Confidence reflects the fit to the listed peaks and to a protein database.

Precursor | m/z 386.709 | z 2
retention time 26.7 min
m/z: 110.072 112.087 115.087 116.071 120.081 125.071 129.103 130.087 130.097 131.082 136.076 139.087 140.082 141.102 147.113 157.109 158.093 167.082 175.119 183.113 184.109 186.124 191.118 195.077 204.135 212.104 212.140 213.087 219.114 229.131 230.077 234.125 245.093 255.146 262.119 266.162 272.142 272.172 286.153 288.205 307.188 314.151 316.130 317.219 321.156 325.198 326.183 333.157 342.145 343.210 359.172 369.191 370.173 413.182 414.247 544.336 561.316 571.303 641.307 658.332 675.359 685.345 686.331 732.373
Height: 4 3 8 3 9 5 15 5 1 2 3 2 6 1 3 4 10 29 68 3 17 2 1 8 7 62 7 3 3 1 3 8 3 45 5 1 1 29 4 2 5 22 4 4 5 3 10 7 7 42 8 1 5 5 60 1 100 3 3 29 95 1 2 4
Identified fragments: 175.12 y1 +R, 272.17 y2 +P, 343.21 y3 +A, 414.25 y4 +A, 561.32 y5 +F, 675.36 y6 +N, 212.10 b2 +PN, 359.17 b3 +F, 157.11 y1-18, 158.09 y1-17, 255.15 y2-17, 325.20 y3-18, 326.18 y3-17, 658.33 y6-17, 195.08 b2-17, 342.15 b3-17, 413.18 b4-17, 184.11 a2, 191.12 internal FA-28, 219.11 internal FA, 234.13 internal NF-28, 262.12 internal NF, 333.16 internal NFA, 112.09 immonium R-17, 120.08 immonium F
Candidate peptides:
* PNFAAPR, probability 99%
Molecular formula: C35H53N11O9
Monoisotopic mass: 771.4028 Da
Bonds covered: 6 of 6
Source protein: Tumor necrosis factor receptor superfamily member 1A (TNFRSF1A, P19438)
Residues: 305-311
Stretches of unproven order: none

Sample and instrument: Source organism: Homo sapiens. Fragmentation mode: HCD.